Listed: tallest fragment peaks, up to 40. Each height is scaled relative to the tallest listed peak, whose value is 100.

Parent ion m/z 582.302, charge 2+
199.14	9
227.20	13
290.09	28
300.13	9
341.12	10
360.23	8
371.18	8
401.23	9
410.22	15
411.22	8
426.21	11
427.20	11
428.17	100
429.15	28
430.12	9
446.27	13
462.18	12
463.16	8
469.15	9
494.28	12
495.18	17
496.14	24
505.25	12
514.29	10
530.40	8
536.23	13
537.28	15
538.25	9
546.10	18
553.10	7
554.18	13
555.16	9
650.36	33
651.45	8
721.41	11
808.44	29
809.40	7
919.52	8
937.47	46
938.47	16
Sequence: LLESAGVEMSK
Estimated confidence: likely, 65%
Could also be: LLESAGVEM[Oxidation]AK, unlikely, 30%
Different peptides fit this precursor.
Measured neutral mass: 1162.589 Da
Matched peaks (first sequence): a2 199.14, b2 227.20, y4 494.28, b5 514.29, y6 650.36, y6 M+1 651.45, y7 721.41, y8 808.44, y8 M+1 809.40, y9 937.47, y9 M+1 938.47

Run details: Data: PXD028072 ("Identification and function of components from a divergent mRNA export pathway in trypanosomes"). Organism(s): Trypanosoma cruzi Dm28c. Conditions of this sample: strain: Dm28c; treatment: pull-down bait TceIF4AIII. Proteins were proteolysed with trypsin. The instrument was LTQ Orbitrap XL ETD. Expect fragment mass errors of up to 0.5 m/z.